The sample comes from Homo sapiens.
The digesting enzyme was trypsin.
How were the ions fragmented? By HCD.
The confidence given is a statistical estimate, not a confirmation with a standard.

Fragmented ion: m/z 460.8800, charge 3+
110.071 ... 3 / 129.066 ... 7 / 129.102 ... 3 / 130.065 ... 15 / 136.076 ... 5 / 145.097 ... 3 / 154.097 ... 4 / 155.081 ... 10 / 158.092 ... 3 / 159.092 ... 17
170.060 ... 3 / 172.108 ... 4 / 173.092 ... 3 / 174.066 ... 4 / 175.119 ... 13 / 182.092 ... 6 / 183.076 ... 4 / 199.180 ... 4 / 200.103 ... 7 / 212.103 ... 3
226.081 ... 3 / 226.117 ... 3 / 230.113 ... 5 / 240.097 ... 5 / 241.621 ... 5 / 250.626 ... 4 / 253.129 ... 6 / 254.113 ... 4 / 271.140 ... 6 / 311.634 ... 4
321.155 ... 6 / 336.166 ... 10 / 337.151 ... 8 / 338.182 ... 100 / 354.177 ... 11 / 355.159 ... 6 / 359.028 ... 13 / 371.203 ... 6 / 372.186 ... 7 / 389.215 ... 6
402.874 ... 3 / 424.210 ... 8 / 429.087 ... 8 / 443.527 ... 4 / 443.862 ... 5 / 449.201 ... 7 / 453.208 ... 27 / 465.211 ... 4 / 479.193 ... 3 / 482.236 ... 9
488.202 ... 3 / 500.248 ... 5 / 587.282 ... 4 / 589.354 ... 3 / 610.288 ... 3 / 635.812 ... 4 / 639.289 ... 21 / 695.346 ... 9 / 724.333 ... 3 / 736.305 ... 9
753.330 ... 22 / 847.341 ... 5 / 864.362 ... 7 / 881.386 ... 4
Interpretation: QAATQQNWDYR
Confidence in the match: 99%
Precursor mass error: -2.6 ppm
Explained intensity: 66%
Source protein: DDB1- and CUL4-associated factor 11 (DCAF11, Q8TEB1)
Residues: 398-408
Order not fixed by the main ion series: Q1-A2
Annotation: 175.119 = y1, 338.182 = y2, 453.208 = y3, 639.289 = y4, 753.330 = y5, 881.386 = y6, 200.103 = b2, 271.140 = b3, 372.186 = b4, 500.248 = b5, 158.092 = y1-NH3, 321.155 = y2-NH3, 311.634 = y4-NH3^2+, 736.305 = y5-NH3, 864.362 = y6-NH3, 182.092 = b2-H2O, 183.076 = b2-NH3, 253.129 = b3-H2O, 254.113 = b3-NH3, 354.177 = b4-H2O, 355.159 = b4-NH3, 482.236 = b5-H2O, 610.288 = b6-H2O, 724.333 = b7-H2O, 172.108 = a2, 145.097 = int AT-CO, 155.081 = int AT-H2O, 173.092 = int AT, 212.103 = int TQ-H2O, 230.113 = int TQ, 136.076 = Y immonium, 159.092 = W immonium